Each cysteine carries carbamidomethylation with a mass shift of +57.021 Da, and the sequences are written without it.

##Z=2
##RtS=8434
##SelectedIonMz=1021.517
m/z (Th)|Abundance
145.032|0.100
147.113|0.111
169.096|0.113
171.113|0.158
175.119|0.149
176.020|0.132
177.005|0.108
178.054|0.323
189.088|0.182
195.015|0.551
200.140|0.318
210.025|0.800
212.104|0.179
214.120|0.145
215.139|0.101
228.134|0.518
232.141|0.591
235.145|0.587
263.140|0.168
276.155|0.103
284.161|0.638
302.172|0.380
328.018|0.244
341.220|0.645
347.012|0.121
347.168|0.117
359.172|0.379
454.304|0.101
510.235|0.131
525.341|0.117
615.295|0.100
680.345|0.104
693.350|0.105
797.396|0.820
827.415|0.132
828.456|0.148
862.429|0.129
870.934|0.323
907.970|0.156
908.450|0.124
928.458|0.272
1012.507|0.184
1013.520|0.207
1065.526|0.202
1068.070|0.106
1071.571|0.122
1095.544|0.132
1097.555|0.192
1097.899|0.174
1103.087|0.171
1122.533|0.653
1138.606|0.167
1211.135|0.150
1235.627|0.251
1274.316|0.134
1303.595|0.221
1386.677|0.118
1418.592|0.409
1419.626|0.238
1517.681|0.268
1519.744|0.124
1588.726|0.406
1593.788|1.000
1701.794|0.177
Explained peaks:
- 175.119: y1 +R
- 232.141: y2 +G
- 347.168: y3 +D
- 510.235: y4 +Y
- 680.345: y6 +AV
- 827.415: y7 +F
- 928.458: y8 +T
- 1065.526: y9 +H
- 1122.533: y10 +G
- 1235.627: y11 +I
- 1593.788: y14 +PNF
- 797.396: y14^2+
- 870.934: y15^2+ +F
- 189.088: b2 +ST
- 302.172: b3 +I
- 862.429: y15-NH3^2+
- 284.161: b3-H2O
- 1097.555: b10-NH3
- 1012.507: p-H2O^2+
- 359.172: internal FPN
Peptide candidates:
1) STIFPNFIGHTFAVYDGR (0.90)
Molecular formula: C96H136N24O26
Calculated monoisotopic mass: 2041.0058 Da
Intensity explained: 41%
Backbone bonds with an ion: 13 of 17
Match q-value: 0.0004
Protein: Small ribosomal subunit protein uS19 (rpsS, P66493)
Order not shown by the fragments: S1-T2, P5-F7, A13-V14

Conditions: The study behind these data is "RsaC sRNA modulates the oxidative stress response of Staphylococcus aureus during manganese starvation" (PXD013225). Biological source: Staphylococcus aureus. Cytoplasmic protein extracts from cells grown 6 h, trypsin digestion, label-free spectral count nanoLC-MS/MS (TripleTOF 5600 or Q Exactive), in triplicate. Digestion of the proteins employed trypsin.